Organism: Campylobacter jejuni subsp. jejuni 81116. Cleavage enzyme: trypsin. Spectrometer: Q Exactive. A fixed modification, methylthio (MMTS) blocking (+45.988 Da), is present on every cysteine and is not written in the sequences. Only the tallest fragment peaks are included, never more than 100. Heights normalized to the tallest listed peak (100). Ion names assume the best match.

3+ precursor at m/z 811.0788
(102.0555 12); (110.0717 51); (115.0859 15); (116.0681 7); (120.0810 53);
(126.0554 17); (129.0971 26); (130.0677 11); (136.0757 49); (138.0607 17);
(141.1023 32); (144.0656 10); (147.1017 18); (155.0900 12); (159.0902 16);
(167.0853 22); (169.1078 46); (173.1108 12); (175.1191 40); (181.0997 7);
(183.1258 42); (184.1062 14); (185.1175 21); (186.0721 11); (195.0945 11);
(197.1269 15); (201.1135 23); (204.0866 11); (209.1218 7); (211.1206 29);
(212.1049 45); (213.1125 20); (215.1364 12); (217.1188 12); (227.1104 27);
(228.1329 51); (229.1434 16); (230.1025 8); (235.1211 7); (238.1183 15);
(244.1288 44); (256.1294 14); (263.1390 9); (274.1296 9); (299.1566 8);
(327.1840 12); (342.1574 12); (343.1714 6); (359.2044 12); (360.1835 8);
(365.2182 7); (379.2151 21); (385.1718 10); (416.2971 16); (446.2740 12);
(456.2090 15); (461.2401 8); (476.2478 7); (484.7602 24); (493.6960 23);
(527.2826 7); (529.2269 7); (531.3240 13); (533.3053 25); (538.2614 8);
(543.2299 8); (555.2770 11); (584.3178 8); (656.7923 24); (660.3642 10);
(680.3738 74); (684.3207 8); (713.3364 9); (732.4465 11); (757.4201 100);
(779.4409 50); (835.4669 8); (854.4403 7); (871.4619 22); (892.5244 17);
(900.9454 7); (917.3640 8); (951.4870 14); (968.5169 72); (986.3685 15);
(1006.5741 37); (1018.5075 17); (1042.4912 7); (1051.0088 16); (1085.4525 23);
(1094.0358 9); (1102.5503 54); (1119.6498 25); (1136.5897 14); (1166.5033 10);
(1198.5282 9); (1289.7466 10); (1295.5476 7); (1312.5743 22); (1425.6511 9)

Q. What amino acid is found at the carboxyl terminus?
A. That is arginine (R).

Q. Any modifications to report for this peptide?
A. None to report.

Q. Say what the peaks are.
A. 102.0555 -> Imm-E; 110.0717 -> Imm-H; 120.0810 -> Imm-F; 136.0757 -> Imm-Y; 175.1191 -> y1; 228.1329 -> b2; 446.2740 -> y4; 533.3053 -> y5; 656.7923 -> b12²⁺; 680.3738 -> y6; 713.3364 -> b13²⁺; 779.4409 -> y7; 892.5244 -> y8; 1006.5741 -> y9; 1018.5075 -> y18²⁺; 1094.0358 -> y20-NH3²⁺; 1102.5503 -> y20²⁺; 1119.6498 -> y10; 1289.7466 -> y12; 1295.5476 -> b12-NH3; 1312.5743 -> b12; 1425.6511 -> b13

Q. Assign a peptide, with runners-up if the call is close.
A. INPAYSEDHDAVINLVFSGLTR - almost certain, 99%

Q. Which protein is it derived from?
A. ABC transporter substrate-binding protein (GRO02_03440, A0A6F9MSG2), residues 35 to 56; it is shared, with other genes numbering 48.